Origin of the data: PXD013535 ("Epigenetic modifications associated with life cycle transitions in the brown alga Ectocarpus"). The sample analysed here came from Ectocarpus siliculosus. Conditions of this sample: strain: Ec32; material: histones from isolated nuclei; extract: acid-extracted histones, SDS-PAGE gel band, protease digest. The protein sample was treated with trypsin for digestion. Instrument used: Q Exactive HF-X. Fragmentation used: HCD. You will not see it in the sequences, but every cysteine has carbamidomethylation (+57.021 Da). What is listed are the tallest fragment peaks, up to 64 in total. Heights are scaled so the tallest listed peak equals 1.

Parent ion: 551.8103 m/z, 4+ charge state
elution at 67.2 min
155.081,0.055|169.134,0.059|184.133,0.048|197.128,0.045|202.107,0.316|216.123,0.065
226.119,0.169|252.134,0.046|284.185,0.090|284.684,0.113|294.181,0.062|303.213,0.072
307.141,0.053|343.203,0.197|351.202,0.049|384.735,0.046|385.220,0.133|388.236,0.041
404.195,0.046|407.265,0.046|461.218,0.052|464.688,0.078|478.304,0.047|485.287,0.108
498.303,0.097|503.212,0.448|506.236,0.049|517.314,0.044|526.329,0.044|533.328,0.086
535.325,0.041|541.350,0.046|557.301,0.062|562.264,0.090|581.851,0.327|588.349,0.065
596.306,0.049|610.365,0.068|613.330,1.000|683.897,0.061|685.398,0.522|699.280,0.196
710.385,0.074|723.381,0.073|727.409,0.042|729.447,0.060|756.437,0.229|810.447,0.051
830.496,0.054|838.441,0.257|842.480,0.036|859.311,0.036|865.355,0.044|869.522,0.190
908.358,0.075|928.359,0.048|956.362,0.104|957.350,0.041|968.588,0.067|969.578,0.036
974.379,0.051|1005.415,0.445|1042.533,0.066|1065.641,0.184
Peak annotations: 303.213 y2 +RK | 517.314 y4 +VD | 588.349 y5 +A | 685.398 y6 +P | 343.203 y6^2 | 756.437 y7 +A | 869.522 y8 +L | 968.588 y9 +V | 1065.641 y10 +P | 533.328 y10^2 | 581.851 y11^2 +P | 388.236 y11^3 | 610.365 y12^2 +G | 683.897 y13^2 +F | 385.220 b3 +RLD | 498.303 b4 +L | 613.330 b5 +D | 710.385 b6 +P | 838.441 b7 +Q | 1042.533 b9 +FG | 596.306 b5-NH3 | 810.447 a7 | 155.081 int GP | 169.134 int PV-CO | 197.128 int PV | 226.119 int PQ | 252.134 int GPP | 294.181 int PPV | 351.202 int GPPV | 407.265 int PPVL | 478.304 int PPVLA
Peptide candidates: {"RLDLDPQFGPPVLAPAVDRK": 0.99}
Modifications: none; Molecular formula: C100H162N28O28; Theoretical neutral mass: 2203.2113 Da; Mass error: +0.3 ppm; Intensity explained: 59%; Bond coverage: 15 of 19; Protein's organism: Ectocarpus siliculosus